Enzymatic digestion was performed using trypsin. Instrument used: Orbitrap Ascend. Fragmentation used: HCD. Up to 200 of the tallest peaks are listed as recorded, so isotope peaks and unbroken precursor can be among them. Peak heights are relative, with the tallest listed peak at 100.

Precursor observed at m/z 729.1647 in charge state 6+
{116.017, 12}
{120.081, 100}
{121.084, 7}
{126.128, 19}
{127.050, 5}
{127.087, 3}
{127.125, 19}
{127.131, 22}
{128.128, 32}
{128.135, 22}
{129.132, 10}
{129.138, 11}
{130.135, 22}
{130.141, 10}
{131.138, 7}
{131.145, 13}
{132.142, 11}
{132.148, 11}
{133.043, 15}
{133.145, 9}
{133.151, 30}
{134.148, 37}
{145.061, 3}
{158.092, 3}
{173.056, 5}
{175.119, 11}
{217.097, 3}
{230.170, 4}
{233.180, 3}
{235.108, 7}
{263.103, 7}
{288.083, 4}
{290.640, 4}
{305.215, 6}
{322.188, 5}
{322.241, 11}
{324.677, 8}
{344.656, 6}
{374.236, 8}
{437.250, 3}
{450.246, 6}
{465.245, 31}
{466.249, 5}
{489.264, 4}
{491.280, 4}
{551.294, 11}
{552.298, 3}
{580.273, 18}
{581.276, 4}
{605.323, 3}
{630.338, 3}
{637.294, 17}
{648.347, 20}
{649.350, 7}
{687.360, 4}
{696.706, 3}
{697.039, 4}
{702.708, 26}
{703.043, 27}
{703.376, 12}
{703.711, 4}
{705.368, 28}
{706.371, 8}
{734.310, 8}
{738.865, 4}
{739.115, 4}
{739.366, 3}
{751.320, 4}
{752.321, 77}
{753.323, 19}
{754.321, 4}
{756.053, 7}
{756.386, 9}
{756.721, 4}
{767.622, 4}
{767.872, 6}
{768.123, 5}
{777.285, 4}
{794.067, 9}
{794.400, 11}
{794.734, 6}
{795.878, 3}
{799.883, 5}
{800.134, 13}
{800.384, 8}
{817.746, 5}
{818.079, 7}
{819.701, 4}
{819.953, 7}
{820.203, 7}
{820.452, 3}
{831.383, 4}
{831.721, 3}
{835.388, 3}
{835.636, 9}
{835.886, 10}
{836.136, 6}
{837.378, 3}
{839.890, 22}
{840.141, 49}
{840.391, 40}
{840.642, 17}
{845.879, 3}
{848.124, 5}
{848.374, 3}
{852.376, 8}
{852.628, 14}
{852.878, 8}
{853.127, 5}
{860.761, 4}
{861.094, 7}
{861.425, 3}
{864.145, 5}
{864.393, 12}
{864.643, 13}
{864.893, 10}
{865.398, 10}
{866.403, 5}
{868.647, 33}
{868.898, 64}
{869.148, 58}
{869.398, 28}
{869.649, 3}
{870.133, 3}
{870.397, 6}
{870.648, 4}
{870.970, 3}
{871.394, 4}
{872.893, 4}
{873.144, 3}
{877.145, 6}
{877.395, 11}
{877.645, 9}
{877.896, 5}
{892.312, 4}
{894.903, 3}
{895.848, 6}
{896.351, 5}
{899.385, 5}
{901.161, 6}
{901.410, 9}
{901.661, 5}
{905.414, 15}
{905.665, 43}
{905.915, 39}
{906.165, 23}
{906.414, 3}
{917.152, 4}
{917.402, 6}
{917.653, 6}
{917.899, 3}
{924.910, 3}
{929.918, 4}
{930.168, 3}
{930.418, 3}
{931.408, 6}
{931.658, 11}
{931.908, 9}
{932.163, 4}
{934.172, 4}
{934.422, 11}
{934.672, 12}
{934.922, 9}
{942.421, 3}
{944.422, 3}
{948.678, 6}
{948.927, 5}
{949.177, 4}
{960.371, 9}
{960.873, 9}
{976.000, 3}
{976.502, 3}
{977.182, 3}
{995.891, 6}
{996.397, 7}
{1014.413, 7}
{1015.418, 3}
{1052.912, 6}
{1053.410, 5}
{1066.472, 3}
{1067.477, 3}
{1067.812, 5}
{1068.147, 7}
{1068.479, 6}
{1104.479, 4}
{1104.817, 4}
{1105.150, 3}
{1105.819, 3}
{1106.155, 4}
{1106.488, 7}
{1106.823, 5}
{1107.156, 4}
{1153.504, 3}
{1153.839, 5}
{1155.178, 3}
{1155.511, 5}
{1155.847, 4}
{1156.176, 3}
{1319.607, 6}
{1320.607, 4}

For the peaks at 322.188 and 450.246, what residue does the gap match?
The residue mass of glutamine (Q) is 128.059, which matches the gap of 128.058.

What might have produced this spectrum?
[+304.2071]-C[+57.0215]DGDFDC[+57.0215]EDRTDEANC[+57.0215]PTK[+304.2071]RPEEVC[+57.0215]GPTQFR (confidence 0.99)

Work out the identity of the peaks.
immonium F 120.081; immonium F 13C 121.084; tag reporter 126.128; tag reporter 127.125; tag reporter 127.131; tag reporter 128.128; tag reporter 128.135; tag reporter 129.132; tag reporter 129.138; tag reporter 130.135; tag reporter 130.141; tag reporter 131.138; tag reporter 131.145; tag reporter 132.142; tag reporter 132.148; immonium C(cam) 133.043; tag reporter 133.145; tag reporter 133.151; tag reporter 134.148; y(1)-NH3 158.092; y(1) 175.119; int DGD 288.083; cleaved tag 305.215; y(2) 322.188; y(5)++ 324.677; a(1) 437.250; y(3) 450.246; b(1) 465.245; b(1) 13C 466.249; y(4) 551.294; y(4) 13C 552.298; b(2) 580.273; b(2) 13C 581.276; y(5)-H2O 630.338; b(3) 637.294; y(5) 648.347; y(5) 13C 649.350; y(6)-H2O 687.360; y(15)+++ 702.708; y(15)+++ 13C 703.043; y(15)+++ 13C2 703.376; y(15)+++ 13C3 703.711; y(6) 705.368; y(6) 13C 706.371; b(4)-H2O 734.310; b(4) 752.321; b(4) 13C 753.323; b(4) 13C2 754.321; y(16)+++ 756.053; y(16)+++ 13C 756.386; y(16)+++ 13C2 756.721; y(17)+++ 794.067; y(17)+++ 13C 794.400; y(17)+++ 13C2 794.734; y(18)+++ 817.746; y(18)+++ 13C 818.079; y(7)-NH3 848.374; y(19)+++ 860.761; y(19)+++ 13C 861.094; y(19)+++ 13C2 861.425; a(5) 871.394; b(12)++ 895.848; b(12)++ 13C 896.351; b(5) 899.385; b(13)++ 960.371; b(13)++ 13C 960.873; b(14)++ 995.891; b(14)++ 13C 996.397; b(6) 1014.413; b(6) 13C 1015.418; b(15)++ 1052.912; b(15)++ 13C 1053.410; y(11) 1319.607; y(11) 13C 1320.607

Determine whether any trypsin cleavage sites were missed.
Yes, 2: after R10 and K19.

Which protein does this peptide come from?
Basement membrane-specific heparan sulfate proteoglycan core protein (HSPG2, P98160), residues 344 to 374.

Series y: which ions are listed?
y1, y2, y3, y4, y5, y6, y11, y15, y16, y17, y18 and y19.